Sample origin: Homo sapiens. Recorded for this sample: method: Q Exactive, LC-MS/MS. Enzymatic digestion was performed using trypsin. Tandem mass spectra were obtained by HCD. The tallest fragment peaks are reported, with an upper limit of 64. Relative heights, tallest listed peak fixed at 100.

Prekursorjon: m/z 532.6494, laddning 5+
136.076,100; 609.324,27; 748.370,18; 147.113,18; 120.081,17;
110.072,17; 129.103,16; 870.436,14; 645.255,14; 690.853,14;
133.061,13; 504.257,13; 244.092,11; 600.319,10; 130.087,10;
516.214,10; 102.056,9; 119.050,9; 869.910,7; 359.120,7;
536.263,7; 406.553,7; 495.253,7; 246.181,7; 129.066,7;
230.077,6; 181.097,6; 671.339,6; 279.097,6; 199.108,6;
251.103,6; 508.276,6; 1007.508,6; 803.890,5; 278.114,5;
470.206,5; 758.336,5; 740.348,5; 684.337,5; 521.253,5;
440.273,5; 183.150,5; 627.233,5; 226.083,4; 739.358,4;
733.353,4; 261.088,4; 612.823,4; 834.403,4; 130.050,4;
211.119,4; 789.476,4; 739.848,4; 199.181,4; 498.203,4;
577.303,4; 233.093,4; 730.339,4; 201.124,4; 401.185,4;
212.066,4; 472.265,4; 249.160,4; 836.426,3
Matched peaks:
mz,ion
102.056,immonium E
110.072,immonium H
129.103,y1-H2O
130.087,y1-NH3
136.076,immonium Y
147.113,y1
181.097,b2-H2O
199.108,b2
244.092,internal N(+0.98)Q
251.103,internal YN(+0.98)-CO
279.097,internal YN(+0.98)
359.120,internal N(+0.98)QD
401.185,b4
406.553,y10^3
440.273,y3
495.253,y8-H2O^2
498.203,b5-H2O
504.257,y8^2
516.214,b5
600.319,y10-H2O^2
609.324,y10^2
645.255,b6
684.337,y5
690.853,y11^2
739.358,y12-H2O^2
739.848,y12-NH3^2
740.348,y12-NH3^2 13C
748.370,y12^2
758.336,b7
803.890,y13-NH3^2
869.910,y14^2
870.436,y7
1007.508,y8
Possible sequences: {"PTMADELYN(+0.98)QDYPIHSVEDRHK": "50%", "PTMADELYNQ(+0.98)DYPIHSVEDRHK": "45%"}
Taxon: Homo sapiens
Measured neutral mass: 2658.211 Da